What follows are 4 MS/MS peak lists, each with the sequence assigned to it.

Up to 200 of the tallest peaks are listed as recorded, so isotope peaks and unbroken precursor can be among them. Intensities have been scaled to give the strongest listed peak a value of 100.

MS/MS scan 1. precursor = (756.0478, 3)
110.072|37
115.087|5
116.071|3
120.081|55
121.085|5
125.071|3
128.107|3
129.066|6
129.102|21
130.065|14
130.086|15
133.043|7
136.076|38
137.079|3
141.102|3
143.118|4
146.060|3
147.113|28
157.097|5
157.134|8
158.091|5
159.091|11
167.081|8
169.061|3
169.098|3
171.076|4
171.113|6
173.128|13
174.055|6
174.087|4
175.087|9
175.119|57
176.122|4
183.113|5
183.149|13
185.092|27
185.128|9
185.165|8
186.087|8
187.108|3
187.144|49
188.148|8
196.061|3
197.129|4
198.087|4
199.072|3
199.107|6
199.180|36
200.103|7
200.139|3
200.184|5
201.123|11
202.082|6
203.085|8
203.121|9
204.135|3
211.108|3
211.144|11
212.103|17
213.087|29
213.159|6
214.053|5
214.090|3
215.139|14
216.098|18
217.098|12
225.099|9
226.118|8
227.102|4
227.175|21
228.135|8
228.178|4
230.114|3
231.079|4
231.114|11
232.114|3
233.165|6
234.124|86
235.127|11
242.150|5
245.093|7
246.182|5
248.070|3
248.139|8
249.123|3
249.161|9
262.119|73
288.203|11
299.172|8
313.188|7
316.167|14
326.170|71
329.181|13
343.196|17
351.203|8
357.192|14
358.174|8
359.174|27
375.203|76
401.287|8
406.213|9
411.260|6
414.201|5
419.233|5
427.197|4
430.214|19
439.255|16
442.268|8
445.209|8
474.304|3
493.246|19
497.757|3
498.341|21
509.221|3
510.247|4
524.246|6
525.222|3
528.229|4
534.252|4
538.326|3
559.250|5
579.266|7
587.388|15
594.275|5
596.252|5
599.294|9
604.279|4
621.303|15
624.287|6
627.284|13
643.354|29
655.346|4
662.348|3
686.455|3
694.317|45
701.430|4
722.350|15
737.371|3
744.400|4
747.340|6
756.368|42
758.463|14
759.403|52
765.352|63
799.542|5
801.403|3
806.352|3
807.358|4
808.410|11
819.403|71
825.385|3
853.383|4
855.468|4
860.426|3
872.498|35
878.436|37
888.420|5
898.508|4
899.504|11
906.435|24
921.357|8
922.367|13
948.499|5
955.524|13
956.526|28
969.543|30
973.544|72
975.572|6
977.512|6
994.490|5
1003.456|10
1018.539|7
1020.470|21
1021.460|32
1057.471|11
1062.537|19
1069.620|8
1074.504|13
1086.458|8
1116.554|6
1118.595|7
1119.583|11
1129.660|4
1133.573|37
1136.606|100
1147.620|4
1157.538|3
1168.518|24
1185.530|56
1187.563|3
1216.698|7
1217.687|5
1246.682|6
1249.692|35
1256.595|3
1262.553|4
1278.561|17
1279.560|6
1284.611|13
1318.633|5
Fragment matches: {"147.113": "y1 +K", "246.182": "y2 +V", "406.213": "y3 +C[Carbamidomethyl]", "493.246": "y4 +S", "621.303": "y5 +Q", "722.350": "y6 +T", "819.403": "y7 +P", "906.435": "y8 +S", "1020.470": "y9 +N", "1318.633": "y12 +NAL", "213.087": "b2 +DP", "326.170": "b3 +L", "439.255": "b4 +I", "538.326": "b5 +V", "948.499": "b8 +SHW", "1062.537": "b9 +N", "1133.573": "b10 +A", "129.102": "y1-H2O", "130.086": "y1-NH3", "604.279": "y5-NH3", "888.420": "y8-H2O", "445.209": "y8-NH3++", "1003.456": "y9-NH3", "1187.563": "y11-NH3", "744.400": "b7-H2O", "1116.554": "b10-NH3", "878.436": "b16-H2O++", "185.092": "a2", "411.260": "a4", "299.172": "int(NAL)", "414.201": "int(SPTQ)", "510.247": "int(VSHW)", "525.222": "int(SHWN)", "110.072": "immonium H", "133.043": "immonium C(cam)", "159.091": "immonium W", "214.090": "b2 13C"}
Proposed peptides:
1) DPLIVSHWNALNSPTQSC[Carbamidomethyl]VK - confident, 99%
Mods: carbamidomethylation on C18
Matched intensity: 22%
Bonds covered: 16 of 19

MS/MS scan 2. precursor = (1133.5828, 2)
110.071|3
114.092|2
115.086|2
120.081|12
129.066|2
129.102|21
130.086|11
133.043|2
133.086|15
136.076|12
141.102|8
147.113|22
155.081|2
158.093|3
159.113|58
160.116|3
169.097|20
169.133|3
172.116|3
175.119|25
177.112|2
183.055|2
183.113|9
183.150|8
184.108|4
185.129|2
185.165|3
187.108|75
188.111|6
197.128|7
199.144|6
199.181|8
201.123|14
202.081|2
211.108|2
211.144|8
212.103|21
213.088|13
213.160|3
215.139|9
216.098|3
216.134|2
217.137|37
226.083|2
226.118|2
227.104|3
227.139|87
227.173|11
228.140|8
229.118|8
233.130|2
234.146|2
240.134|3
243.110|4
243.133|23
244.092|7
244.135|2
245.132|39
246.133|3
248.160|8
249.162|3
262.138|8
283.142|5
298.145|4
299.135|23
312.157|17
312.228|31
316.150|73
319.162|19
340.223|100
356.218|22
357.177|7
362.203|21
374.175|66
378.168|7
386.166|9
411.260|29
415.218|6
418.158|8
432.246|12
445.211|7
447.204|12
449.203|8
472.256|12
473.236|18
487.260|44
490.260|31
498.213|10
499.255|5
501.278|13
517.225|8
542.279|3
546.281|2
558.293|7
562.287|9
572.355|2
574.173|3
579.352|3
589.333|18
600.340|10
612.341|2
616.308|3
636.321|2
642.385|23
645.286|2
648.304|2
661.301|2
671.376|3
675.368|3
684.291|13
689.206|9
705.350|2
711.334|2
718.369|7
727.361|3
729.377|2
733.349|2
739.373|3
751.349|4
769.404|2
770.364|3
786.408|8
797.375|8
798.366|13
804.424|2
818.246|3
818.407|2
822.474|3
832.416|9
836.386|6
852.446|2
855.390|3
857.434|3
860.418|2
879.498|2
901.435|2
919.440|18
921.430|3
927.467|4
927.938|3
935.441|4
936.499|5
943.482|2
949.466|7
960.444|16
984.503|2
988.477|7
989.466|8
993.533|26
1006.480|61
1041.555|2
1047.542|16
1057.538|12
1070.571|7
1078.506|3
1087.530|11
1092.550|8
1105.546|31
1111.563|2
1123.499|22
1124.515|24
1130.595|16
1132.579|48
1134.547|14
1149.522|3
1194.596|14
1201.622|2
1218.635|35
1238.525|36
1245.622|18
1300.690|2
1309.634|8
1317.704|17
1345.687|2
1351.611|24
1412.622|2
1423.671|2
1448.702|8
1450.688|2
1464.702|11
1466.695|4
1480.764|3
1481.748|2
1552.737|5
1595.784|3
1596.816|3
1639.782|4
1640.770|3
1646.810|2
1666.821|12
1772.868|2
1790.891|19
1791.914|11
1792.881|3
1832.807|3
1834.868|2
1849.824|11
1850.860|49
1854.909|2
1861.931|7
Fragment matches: {"147.113": "y1 +K", "248.160": "y2 +T", "362.203": "y3 +N", "490.260": "y4 +Q", "589.333": "y5 +V", "718.369": "y6 +E", "832.416": "y7 +N", "919.440": "y8 +S", "1006.480": "y9 +S", "1105.546": "y10 +V", "1218.635": "y11 +L", "1317.704": "y12 +V", "1480.764": "y13 +Y", "1595.784": "y14 +D", "1666.821": "y15 +A", "245.132": "b2 +MI", "374.175": "b3 +E", "487.260": "b4 +L", "600.340": "b5 +L", "671.376": "b6 +A", "786.408": "b7 +D", "949.466": "b8 +Y", "129.102": "y1-H2O", "130.086": "y1-NH3", "472.256": "y4-H2O", "473.236": "y4-NH3", "901.435": "y8-H2O", "988.477": "y9-H2O", "989.466": "y9-NH3", "1087.530": "y10-H2O", "1201.622": "y11-NH3", "1300.690": "y12-NH3", "217.137": "a2", "312.228": "int(VLV)", "356.218": "int(IEL)", "357.177": "int(EVQ)", "378.168": "int(DYV)", "418.158": "int(SSNE)", "449.203": "int(ADYV)", "136.076": "immonium Y", "246.133": "b2 13C", "249.162": "y2 13C"}
Proposed peptides:
1) MIELLADYVLVSSNEVQNTK - confident, 99%
Mods: none
Matched intensity: 31%
Bonds covered: 18 of 19

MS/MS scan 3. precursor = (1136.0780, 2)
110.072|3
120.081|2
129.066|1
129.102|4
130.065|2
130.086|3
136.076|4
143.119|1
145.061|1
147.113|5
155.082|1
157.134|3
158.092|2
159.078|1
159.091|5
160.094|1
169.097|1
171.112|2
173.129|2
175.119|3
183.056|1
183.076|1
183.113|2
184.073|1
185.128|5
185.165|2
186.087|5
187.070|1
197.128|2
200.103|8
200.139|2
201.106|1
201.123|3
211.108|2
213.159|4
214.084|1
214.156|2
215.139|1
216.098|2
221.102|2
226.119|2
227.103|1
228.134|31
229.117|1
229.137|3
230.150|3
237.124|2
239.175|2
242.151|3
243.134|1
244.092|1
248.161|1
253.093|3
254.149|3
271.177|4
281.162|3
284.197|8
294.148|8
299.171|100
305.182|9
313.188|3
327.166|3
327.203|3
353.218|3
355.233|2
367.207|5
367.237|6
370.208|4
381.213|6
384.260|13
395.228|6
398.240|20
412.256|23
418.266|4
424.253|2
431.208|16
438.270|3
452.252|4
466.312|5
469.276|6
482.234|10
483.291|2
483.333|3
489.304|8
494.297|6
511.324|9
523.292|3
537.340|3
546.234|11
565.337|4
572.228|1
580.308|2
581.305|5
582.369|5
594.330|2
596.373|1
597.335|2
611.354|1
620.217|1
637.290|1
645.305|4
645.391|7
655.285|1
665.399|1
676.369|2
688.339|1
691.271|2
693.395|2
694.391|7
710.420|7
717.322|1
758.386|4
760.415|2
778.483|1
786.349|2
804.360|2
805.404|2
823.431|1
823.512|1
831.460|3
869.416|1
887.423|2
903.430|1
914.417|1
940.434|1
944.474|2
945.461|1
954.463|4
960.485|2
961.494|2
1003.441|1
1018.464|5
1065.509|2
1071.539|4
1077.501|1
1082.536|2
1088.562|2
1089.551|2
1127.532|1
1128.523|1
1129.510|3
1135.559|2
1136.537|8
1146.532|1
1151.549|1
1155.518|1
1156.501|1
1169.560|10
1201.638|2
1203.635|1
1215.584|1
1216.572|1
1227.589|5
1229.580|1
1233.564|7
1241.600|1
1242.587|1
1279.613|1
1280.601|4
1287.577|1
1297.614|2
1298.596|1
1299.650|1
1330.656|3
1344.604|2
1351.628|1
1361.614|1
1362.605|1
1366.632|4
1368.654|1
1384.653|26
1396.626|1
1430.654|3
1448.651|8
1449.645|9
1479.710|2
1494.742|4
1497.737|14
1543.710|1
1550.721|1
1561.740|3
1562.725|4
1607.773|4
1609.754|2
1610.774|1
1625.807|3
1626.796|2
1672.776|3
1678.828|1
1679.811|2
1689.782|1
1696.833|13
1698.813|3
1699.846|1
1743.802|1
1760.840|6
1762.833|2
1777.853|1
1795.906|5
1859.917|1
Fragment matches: {"147.113": "y1 +K", "294.148": "y2 +M[Oxidation]", "431.208": "y3 +H", "546.234": "y4 +D", "645.305": "y5 +V", "758.386": "y6 +L", "887.423": "y7 +E", "1018.464": "y8 +M", "1146.532": "y9 +Q", "1233.564": "y10 +S", "1361.614": "y11 +Q", "1448.651": "y12 +S", "1561.740": "y13 +I", "1689.782": "y14 +Q", "1760.840": "y15 +A", "228.134": "b2 +LN", "299.171": "b3 +A", "412.256": "b4 +L", "511.324": "b5 +V", "710.420": "b7 +AQ", "823.512": "b8 +I", "129.102": "y1-H2O", "130.086": "y1-NH3", "230.150": "y2-CH4SO", "367.207": "y3-CH4SO", "482.234": "y4-CH4SO", "581.305": "y5-CH4SO", "694.391": "y6-CH4SO", "823.431": "y7-CH4SO", "869.416": "y7-H2O", "1082.536": "y9-CH4SO", "1128.523": "y9-H2O", "1129.510": "y9-NH3", "1169.560": "y10-CH4SO", "1297.614": "y11-CH4SO", "1344.604": "y11-NH3", "1384.653": "y12-CH4SO", "1497.737": "y13-CH4SO", "1672.776": "y14-NH3", "1696.833": "y15-CH4SO", "1743.802": "y15-NH3", "1795.906": "y16-CH4SO", "211.108": "b2-NH3", "281.162": "b3-H2O", "395.228": "b4-NH3", "494.297": "b5-NH3", "565.337": "b6-NH3", "693.395": "b7-NH3", "200.139": "a2", "271.177": "a3", "384.260": "a4", "143.119": "int(VA-CO)", "157.134": "int(AL-CO)", "158.092": "int(NA-CO)", "171.112": "int(VA)", "173.129": "int(IS-CO)", "183.113": "int(IS-H2O)", "185.128": "int(AL)", "185.165": "int(LV-CO)", "186.087": "int(NA)", "200.103": "int(AQ)", "201.123": "int(IS)", "213.159": "int(LV)", "214.156": "int(QI-CO)", "215.139": "int(EL-CO)", "216.098": "int(SQ)", "242.151": "int(QI)", "243.134": "int(EL)", "253.093": "int(DH)", "284.197": "int(ALV)", "313.188": "int(AQI)", "355.233": "int(ALVA)", "398.240": "int(NALV)", "110.072": "immonium H", "201.106": "int(AQ) 13C", "229.137": "b2 13C", "1362.605": "y11 13C", "1449.645": "y12 13C"}
Proposed peptides:
1) LNALVAQISQSQMELVDHM[Oxidation]K - confident, 98%
Mods: oxidation on M19
Matched intensity: 67%
Bonds covered: 18 of 19

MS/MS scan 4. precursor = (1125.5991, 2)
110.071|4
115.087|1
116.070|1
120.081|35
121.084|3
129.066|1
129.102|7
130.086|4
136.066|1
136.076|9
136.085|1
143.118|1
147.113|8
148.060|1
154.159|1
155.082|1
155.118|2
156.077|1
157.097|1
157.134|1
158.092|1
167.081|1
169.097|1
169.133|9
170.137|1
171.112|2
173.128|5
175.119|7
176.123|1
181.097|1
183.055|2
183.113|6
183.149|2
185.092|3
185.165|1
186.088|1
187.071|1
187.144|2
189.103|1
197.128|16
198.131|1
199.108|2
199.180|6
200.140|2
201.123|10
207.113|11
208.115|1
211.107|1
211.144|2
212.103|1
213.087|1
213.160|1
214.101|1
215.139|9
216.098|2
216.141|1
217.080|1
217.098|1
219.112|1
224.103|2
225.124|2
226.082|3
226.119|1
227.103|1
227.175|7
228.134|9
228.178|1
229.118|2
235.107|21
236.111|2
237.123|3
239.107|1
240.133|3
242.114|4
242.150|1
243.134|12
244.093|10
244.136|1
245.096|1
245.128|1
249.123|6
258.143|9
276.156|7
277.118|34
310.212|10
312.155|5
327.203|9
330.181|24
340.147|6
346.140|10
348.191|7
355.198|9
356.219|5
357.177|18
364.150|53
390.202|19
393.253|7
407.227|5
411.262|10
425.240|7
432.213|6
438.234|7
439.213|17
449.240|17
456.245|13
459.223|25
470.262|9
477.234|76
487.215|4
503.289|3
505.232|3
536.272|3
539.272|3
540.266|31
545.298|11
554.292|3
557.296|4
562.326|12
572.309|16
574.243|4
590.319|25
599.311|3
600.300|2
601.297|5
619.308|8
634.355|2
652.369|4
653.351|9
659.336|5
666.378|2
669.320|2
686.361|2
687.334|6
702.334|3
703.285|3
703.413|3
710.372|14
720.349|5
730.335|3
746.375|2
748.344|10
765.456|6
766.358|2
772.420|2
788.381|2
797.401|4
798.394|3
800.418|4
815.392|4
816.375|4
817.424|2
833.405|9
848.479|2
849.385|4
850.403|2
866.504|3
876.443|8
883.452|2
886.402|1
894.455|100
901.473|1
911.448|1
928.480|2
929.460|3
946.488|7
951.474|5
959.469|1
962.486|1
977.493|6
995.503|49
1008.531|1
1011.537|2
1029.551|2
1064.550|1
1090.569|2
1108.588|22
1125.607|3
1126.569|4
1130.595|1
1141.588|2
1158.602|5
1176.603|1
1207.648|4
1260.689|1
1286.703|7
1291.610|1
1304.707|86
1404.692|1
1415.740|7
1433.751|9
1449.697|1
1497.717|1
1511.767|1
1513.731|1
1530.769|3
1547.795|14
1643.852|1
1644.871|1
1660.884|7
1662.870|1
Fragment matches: {"147.113": "y1 +K", "276.156": "y2 +E", "540.266": "y4 +TY", "653.351": "y5 +I", "710.372": "y6 +G", "797.401": "y7 +S", "894.455": "y8 +P", "995.503": "y9 +T", "1108.588": "y10 +I", "1207.648": "y11 +V", "1304.707": "y12 +P", "1433.751": "y13 +E", "1547.795": "y14 +N", "1660.884": "y15 +L", "201.123": "b2 +IS", "348.191": "b3 +F", "477.234": "b4 +E", "590.319": "b5 +I", "946.488": "b8 +LNE", "129.102": "y1-H2O", "130.086": "y1-NH3", "258.143": "y2-H2O", "876.443": "y8-H2O", "977.493": "y9-H2O", "1090.569": "y10-H2O", "1286.703": "y12-H2O", "1415.740": "y13-H2O", "1530.769": "y14-NH3", "1643.852": "y15-NH3", "183.113": "b2-H2O", "330.181": "b3-H2O", "459.223": "b4-H2O", "572.309": "b5-H2O", "800.418": "b7-NH3", "928.480": "b8-H2O", "929.460": "b8-NH3", "173.128": "a2", "449.240": "a4", "562.326": "a5", "143.118": "int(GI-CO)", "157.097": "int(PS-CO)", "167.081": "int(PS-H2O)", "169.133": "int(PV-CO)", "171.112": "int(GI)", "181.097": "int(TP-H2O)", "185.092": "int(PS)", "185.165": "int(VI-CO)", "187.144": "int(IT-CO)", "197.128": "int(PV)", "199.108": "int(TP)", "199.180": "int(IL-CO)", "200.140": "int(LN-CO)", "207.113": "int(SF-CO)", "213.160": "int(VI)", "215.139": "int(IT)", "216.098": "int(NE-CO)", "217.098": "int(SF-H2O)", "224.103": "int(PSG-H2O)", "225.124": "int(EI-H2O)", "226.082": "int(NE-H2O)", "227.103": "int(EP)", "227.175": "int(IL)", "228.134": "int(LN)", "235.107": "int(SF)", "242.114": "int(PSG)", "243.134": "int(EI)", "244.093": "int(NE)", "249.123": "int(FE-CO)", "277.118": "int(FE)", "310.212": "int(PVI)", "346.140": "int(SFE-H2O)", "355.198": "int(PSGI)", "356.219": "int(EIL)", "357.177": "int(LNE)", "364.150": "int(SFE)", "390.202": "int(FEI)", "411.262": "int(PVIT)", "456.245": "int(PSGIT)", "470.262": "int(EILN)", "503.289": "int(FEIL)", "619.308": "int(PSGITY)", "120.081": "immonium F", "136.076": "immonium Y", "121.084": "immonium F 13C", "170.137": "int(PV-CO) 13C", "198.131": "int(PV) 13C", "208.115": "int(SF-CO) 13C", "216.141": "int(IT) 13C", "228.178": "int(IL) 13C", "236.111": "int(SF) 13C", "244.136": "int(EI) 13C", "245.096": "int(NE) 13C"}
Proposed peptides:
1) ISFEILNEPVITPSGITYEK - confident, 99%
Mods: none
Matched intensity: 78%
Bonds covered: 17 of 19

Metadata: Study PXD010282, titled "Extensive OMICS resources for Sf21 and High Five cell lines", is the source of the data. The study's record names Spodoptera frugiperda and Trichoplusia ni. Cell pellets lysed by sonication in RapiGest, reduced/alkylated, TCA precipitated, LysC/trypsin digested, HLB desalted, offline high-pH RP fractionation into 10 pooled fractions; nanoLC-MS/MS DDA HCD on Orbitrap Fusion Lumos. Digestion: trypsin. Fragments with a clear isotope pattern were recalculated as singly charged ions.